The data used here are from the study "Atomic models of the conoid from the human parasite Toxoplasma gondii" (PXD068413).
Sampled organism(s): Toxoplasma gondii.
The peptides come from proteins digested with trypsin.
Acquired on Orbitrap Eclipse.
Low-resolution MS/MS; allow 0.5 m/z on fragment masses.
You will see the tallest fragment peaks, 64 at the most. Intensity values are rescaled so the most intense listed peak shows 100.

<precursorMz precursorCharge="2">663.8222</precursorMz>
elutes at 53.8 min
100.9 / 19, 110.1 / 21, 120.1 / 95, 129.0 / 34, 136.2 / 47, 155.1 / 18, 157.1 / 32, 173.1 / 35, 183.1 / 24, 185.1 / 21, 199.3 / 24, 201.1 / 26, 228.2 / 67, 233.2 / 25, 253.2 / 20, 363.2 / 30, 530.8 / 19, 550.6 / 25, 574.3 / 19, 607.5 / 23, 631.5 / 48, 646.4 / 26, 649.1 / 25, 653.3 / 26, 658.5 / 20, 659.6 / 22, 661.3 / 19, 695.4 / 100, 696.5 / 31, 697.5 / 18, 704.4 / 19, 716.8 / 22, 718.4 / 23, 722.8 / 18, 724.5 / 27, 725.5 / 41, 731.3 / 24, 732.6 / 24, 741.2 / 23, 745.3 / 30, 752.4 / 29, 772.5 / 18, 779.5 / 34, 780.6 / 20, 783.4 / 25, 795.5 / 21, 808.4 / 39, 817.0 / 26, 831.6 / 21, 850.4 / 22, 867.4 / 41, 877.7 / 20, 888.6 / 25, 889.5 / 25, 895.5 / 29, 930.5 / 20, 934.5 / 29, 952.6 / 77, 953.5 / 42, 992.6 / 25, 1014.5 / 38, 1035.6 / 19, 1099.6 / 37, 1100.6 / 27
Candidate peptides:
1) GGLFGSLGQM[+15.9949]DTK | very strong
PTMs: oxidation on M10; Chemical formula: C56H91N15O20S; Error: +1.0 ppm; Share of listed intensity explained: 33%; Backbone bonds with an ion: 6 of 12; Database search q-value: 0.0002; Taxon: Toxoplasma gondii; Neutral mass: 1325.630 Da; Order not fixed by the main ion series: G1-L3, G8-M10, D11-K13
Fragment assignments:
  120.1 imm. F
  228.2 b3
  363.2 y3
  550.6 y10(2+)
  695.4 y6
  696.5 y6 isotope
  808.4 y7
  895.5 y8
  934.5 y9-H2O
  952.6 y9
  953.5 y9 isotope
  1099.6 y10
  1100.6 y10 isotope